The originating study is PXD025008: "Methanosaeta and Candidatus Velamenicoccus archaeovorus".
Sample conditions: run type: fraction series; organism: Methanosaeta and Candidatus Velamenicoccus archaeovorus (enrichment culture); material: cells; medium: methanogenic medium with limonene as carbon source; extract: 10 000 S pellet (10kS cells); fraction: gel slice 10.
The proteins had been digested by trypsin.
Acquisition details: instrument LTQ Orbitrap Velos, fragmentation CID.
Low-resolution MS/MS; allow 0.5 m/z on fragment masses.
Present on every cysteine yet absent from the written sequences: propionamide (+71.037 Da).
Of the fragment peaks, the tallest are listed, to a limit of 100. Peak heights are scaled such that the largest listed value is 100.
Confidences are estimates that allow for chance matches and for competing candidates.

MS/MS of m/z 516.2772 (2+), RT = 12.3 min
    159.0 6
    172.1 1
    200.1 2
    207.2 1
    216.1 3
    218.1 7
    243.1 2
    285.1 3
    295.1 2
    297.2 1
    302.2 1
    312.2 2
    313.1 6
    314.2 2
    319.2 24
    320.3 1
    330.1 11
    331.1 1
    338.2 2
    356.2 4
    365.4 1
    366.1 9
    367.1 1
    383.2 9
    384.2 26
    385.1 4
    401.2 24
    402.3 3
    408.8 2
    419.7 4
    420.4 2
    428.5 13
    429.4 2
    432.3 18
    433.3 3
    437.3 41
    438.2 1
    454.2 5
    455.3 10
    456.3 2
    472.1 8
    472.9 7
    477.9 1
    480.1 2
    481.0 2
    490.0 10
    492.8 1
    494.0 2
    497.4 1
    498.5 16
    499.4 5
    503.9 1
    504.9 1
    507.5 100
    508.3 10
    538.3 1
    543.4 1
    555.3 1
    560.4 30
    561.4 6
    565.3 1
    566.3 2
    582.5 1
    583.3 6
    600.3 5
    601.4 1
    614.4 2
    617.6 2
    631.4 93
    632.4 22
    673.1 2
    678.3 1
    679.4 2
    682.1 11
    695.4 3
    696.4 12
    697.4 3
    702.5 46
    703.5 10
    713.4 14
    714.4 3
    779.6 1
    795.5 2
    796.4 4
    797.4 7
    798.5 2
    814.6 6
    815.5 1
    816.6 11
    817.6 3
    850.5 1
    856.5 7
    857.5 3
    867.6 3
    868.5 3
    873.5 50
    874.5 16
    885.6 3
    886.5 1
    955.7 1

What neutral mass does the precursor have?
The neutral mass is 1030.540 Da, from (m/z − 1.00728) × 2.

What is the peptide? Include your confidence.
- SAGNAAQITAK - very high

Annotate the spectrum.
218.1	y2
319.2	y3
432.3	y4
560.4	y5
631.4	y6
702.5	y7
816.6	y8
873.5	y9
437.3	y9++
159.0	b2
216.1	b3
330.1	b4
401.2	b5
472.1	b6
600.3	b7
713.4	b8
885.6	b10
856.5	y9-NH3
428.5	y9-H2O++
313.1	b4-NH3
383.2	b5-H2O
384.2	b5-NH3
454.2	b6-H2O
455.3	b6-NH3
583.3	b7-NH3
695.4	b8-H2O
696.4	b8-NH3
796.4	b9-H2O
797.4	b9-NH3
868.5	b10-NH3
507.5	prec-H2O++
385.1	b5-NH3 13C
402.3	b5 13C
433.3	y4 13C
456.3	b6-NH3 13C
561.4	y5 13C
601.4	b7 13C
632.4	y6 13C
697.4	b8-NH3 13C
703.5	y7 13C
714.4	b8 13C
817.6	y8 13C
874.5	y9 13C
886.5	b10 13C

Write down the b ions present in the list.
b2, b3, b4, b5, b6, b7, b8 and b10.